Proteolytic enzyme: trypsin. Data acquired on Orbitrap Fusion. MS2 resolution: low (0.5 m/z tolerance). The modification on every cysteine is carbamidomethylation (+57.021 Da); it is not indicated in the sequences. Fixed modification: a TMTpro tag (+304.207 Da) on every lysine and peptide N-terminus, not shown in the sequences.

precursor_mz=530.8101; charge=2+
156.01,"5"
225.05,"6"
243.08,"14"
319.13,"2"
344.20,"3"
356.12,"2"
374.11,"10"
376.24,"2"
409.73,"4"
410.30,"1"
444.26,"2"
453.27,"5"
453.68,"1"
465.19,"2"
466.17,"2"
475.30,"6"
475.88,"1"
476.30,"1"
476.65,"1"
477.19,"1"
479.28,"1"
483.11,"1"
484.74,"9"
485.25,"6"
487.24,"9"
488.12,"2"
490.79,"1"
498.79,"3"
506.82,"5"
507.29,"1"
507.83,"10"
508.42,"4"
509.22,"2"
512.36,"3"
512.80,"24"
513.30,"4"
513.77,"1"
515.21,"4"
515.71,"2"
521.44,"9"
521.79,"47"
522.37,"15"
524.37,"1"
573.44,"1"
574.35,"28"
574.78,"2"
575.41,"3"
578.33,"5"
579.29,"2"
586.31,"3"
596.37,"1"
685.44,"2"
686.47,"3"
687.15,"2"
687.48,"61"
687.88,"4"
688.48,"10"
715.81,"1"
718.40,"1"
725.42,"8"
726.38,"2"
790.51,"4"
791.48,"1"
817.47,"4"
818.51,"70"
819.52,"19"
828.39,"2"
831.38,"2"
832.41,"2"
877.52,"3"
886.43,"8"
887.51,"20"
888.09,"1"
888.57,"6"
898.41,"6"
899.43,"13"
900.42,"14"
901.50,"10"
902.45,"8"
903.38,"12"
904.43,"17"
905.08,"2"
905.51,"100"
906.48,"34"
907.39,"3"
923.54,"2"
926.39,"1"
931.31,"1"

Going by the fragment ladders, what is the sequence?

Taking the precursor at m/z 530.8101 with its charge of 2+, we get a neutral mass of 1059.606 Da.

y series, C-terminal end first, starting from the mass of water plus a proton (19.018):
y1 156.01: +136.99 = H
y2 243.08: +87.07 = S
y3 374.11: +131.03 = M
y4 487.24: +113.13 = L/I
y5 586.31: +99.07 = V
y6 685.44: +99.13 = V
MH+ minus the last y ion: 375.17 = A with the terminal +304.21

b series, reading in from the N-terminus, initial value a proton (1.007):
b1 376.24: +375.23 = A with the terminal +304.21
b2 475.30: +99.06 = V
b3 574.35: +99.05 = V
b4 687.48: +113.13 = L/I
b5 818.51: +131.03 = M
b6 905.51: +87.00 = S
Difference between MH+ less water and the last b ion: 137.09 = H

The matched sequence, AVVLMSH, has a theoretical mass of 1059.607 Da. These steps cannot tell L from I.

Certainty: 0.99
Fragment matches:
156.01 → y(1)
225.05 → y(2)-H2O
243.08 → y(2)
374.11 → y(3)
376.24 → b(1)
475.30 → b(2)
487.24 → y(4)
488.12 → y(4) 13C
521.79 → precursor-H2O^2
574.35 → b(3)
586.31 → y(5)
685.44 → y(6)
687.48 → b(4)
790.51 → a(5)
818.51 → b(5)
819.52 → b(5) 13C
877.52 → a(6)
887.51 → b(6)-H2O
905.51 → b(6)
906.48 → b(6) 13C